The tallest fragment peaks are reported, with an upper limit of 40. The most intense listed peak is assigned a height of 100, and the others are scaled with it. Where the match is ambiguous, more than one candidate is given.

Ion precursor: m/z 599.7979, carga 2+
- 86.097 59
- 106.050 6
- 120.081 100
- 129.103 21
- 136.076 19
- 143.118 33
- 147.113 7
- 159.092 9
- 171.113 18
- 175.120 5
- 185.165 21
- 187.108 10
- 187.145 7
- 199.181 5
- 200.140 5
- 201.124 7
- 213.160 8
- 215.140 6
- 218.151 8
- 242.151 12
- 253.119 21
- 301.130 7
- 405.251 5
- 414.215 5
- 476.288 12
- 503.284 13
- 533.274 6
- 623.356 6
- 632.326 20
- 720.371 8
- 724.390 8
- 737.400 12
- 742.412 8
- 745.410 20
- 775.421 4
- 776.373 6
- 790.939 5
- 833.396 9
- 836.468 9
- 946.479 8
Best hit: AVAAGYWNLFS (0.99)
Mods: none; Calculated mass: 1197.5819 Da; Mass error: -0.5 ppm; Explained intensity: 56%; Bond coverage: 6 of 10; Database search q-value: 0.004; Specificity: one end was not made by the enzyme
Fragment matches: 106.050 (y1 +S), 253.119 (y2 +F), 171.113 (b2 +AV), 242.151 (b3 +A), 533.274 (b6 +AGY), 833.396 (b8 +WN), 946.479 (b9 +L), 143.118 (a2), 301.130 (WN internal), 414.215 (WNL internal), 86.097 (L/I immonium), 120.081 (F immonium), 136.076 (Y immonium), 159.092 (W immonium)

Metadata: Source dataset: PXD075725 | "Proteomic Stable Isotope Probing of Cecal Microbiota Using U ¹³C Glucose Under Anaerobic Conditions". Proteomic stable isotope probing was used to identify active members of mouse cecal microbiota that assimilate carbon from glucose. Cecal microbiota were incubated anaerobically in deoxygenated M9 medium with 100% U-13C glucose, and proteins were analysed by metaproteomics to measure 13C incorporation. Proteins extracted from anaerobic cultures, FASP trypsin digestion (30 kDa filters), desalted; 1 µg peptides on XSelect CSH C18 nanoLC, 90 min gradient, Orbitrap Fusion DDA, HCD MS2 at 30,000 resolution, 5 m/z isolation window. The sample: organism: mouse cecal microbiota; treatment: 100% U-13C glucose labelling; medium: deoxygenated M9 medium with 0.3 g/L sodium thioglycolate; setting: anaerobic incubation. The digestion used trypsin. These are HCD spectra acquired on Orbitrap Fusion Lumos.